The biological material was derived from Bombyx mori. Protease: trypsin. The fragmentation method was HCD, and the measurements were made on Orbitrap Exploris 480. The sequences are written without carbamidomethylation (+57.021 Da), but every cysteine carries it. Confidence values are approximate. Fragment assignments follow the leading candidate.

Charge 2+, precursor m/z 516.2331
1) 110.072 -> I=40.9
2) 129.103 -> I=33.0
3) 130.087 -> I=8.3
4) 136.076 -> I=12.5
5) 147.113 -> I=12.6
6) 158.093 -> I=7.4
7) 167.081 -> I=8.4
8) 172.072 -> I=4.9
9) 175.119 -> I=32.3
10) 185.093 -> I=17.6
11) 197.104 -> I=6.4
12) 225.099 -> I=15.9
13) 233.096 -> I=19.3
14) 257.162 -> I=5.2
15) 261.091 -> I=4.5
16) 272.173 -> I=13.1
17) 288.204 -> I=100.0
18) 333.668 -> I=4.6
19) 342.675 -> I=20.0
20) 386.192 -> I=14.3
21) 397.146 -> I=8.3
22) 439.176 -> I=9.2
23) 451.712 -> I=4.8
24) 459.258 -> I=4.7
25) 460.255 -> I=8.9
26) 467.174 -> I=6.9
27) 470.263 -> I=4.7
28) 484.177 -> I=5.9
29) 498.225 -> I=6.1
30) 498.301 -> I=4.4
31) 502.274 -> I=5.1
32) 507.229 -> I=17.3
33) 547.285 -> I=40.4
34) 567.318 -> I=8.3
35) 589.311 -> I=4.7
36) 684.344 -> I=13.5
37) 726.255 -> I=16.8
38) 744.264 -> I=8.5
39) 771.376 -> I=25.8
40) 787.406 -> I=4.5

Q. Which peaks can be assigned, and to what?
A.
  175.119 y1
  288.204 y2
  460.255 y4
  547.285 y5
  684.344 y6
  342.675 y6²⁺
  771.376 y7
  386.192 y7²⁺
  451.712 y8²⁺
  261.091 b2
  744.264 b7
  158.093 y1-NH3
  333.668 y6-H2O²⁺
  467.174 b4-H2O
  726.255 b7-H2O
  233.096 a2
  507.229 precursor-H2O²⁺
  197.104 int SH-CO
  225.099 int SH
  397.146 int HSGD
  110.072 immonium H

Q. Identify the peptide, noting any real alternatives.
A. EMSHSGDLR
Chance of being right: 0.99
Other candidates: nothing close

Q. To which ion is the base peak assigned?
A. m/z 288.204 = y2; the last 2 residues (LR), charge 1+.

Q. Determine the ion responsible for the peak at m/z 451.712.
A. m/z 451.712 is identified as y8²⁺, representing the last 8 residues (MSHSGDLR), charge 2+.

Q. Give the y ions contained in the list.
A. y1, y2, y4, y5, y6, y7 and y8.

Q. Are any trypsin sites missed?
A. Zero.